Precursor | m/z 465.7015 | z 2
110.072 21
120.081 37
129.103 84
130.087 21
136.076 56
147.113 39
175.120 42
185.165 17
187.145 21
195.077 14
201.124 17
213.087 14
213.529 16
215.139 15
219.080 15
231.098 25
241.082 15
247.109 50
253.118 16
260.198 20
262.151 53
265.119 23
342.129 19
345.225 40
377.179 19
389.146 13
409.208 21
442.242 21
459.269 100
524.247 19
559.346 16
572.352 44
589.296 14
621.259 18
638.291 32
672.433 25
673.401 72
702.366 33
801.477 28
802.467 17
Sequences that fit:
* EYNFDSR: 0.98
PTMs: none
Elemental formula: C40H55N11O15
Calculated monoisotopic mass: 929.3879 Da
Mass error: +0.6 ppm
Cleavages seen: 5 of 6
Residues whose order the peaks leave open: E1-Y2
Peak identities: immonium Y at 136.076, y2 at 262.151, y1 at 175.120, immonium F at 120.081, y5 at 638.291, a2 at 265.119, y3 at 377.179, y4 at 524.247, y5-NH3 at 621.259, b3-H2O at 389.146

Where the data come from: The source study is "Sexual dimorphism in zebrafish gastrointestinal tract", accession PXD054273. Taxon: Danio rerio. Proteolysis: trypsin. Instrument: Q Exactive HF (fragmentation by HCD).